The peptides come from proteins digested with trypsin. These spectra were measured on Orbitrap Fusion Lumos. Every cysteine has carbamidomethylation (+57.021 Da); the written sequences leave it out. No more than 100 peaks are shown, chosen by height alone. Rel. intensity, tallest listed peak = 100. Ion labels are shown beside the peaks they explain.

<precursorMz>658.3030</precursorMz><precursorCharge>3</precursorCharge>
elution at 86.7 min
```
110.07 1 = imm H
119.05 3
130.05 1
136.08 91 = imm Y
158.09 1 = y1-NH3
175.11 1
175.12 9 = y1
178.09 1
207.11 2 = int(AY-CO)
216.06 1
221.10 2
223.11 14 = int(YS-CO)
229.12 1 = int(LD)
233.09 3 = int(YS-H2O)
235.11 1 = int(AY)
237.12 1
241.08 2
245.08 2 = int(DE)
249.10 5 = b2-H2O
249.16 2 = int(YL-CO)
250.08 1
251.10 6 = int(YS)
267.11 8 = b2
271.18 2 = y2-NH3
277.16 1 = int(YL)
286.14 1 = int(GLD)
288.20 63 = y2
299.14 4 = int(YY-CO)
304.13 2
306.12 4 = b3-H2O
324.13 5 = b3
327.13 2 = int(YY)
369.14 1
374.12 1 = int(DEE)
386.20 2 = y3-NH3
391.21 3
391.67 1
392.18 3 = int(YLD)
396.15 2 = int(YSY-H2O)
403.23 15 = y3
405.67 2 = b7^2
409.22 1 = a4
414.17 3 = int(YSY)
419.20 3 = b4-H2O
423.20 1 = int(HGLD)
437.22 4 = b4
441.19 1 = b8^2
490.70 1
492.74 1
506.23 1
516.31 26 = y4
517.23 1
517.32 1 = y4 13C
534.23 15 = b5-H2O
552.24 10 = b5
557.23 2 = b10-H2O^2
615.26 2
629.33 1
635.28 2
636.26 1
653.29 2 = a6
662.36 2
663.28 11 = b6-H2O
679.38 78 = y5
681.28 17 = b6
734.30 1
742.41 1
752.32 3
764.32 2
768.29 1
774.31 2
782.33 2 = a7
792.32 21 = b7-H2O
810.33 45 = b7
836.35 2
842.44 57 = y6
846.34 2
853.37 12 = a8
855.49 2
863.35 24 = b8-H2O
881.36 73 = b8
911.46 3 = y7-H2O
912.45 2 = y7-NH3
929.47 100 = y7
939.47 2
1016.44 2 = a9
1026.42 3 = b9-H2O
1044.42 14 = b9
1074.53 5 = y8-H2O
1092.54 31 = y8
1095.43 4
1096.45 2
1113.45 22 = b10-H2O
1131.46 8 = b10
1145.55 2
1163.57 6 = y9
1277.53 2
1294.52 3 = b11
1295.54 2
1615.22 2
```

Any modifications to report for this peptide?
None to report.

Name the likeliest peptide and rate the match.
EHGLDEEAYSYYLDLR, 99%

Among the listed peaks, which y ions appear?
y1, y2, y3, y4, y5, y6, y7, y8 and y9.

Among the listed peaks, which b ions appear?
b2, b3, b4, b5, b6, b7, b8, b9, b10 and b11.

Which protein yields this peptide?
Asparagine--tRNA ligase (asnS, P67571), residues 373 to 388.

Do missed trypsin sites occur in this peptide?
No site was missed.